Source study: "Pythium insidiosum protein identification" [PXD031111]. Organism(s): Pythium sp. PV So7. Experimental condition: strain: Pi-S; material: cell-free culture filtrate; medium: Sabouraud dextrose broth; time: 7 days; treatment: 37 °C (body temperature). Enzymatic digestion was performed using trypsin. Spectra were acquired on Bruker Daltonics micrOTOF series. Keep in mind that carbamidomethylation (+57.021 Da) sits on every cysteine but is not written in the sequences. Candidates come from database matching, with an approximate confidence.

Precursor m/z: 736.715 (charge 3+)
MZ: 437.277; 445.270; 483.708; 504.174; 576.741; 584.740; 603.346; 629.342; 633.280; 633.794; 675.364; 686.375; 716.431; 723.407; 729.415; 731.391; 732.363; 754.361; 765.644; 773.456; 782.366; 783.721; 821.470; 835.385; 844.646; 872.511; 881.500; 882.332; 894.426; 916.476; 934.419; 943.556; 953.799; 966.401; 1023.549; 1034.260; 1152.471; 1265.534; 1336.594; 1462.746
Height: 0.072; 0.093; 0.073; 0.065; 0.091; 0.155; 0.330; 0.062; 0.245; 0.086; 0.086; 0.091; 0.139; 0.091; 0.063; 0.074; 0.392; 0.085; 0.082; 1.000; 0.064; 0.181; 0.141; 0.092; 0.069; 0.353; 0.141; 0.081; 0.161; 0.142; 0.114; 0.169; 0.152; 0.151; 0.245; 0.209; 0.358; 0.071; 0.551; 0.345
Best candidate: SGETEDSFIADLAVGLSAGQIK
Posterior probability: 90%
Molecular formula: C95H154N24O36
Explained intensity: 45%
Protein match: phosphopyruvate hydratase (P43SY_002025, A0AAD5Q813)
Residues: 386-407
Residues whose order the peaks leave open: S1-I9, A10-D11, S17-A18, G19-K22
Annotated peaks: 445.270 -> y_4; 603.346 -> y_6; 716.431 -> y_7; 773.456 -> y_8; 872.511 -> y_9; 943.556 -> y_10; 966.401 -> b_9; 1152.471 -> b_11; 1265.534 -> b_12; 1336.594 -> b_13